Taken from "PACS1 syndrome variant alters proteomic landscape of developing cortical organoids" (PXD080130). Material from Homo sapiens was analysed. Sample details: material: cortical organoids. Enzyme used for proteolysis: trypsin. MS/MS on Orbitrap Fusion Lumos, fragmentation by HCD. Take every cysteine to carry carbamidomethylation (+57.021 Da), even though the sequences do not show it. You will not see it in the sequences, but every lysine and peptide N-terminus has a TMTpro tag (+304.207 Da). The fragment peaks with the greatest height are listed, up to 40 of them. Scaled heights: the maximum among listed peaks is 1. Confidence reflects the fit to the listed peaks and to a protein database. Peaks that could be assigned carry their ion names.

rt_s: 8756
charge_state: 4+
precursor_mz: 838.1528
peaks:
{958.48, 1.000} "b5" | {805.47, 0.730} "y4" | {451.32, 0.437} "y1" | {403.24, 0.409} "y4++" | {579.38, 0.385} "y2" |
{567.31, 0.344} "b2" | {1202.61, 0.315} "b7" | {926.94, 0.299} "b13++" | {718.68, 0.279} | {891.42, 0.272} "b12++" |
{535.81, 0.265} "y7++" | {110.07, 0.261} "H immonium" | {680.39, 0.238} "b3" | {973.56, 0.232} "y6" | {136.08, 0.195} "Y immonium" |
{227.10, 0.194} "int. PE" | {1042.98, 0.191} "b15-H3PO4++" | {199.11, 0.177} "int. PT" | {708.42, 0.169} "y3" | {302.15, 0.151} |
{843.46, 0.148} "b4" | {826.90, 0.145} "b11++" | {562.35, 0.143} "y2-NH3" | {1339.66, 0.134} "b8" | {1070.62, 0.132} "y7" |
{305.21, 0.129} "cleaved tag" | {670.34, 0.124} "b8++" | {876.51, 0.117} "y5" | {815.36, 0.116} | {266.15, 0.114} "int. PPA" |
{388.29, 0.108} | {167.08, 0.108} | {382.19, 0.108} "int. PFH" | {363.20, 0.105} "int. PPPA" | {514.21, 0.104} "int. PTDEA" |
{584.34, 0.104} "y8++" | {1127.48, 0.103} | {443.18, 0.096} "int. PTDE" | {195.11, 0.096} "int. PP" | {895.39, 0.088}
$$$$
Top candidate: FDIYDPFHPTDEAYS[+79.9663]PPPAPEQK
Conf.: 98%
Not ruled out: none in contention
Modifications: phosphorylation on S15
Elemental formula: C140[13C]14H220N29[15N]4O48P
Monoisotopic mass: 3348.5877 Da
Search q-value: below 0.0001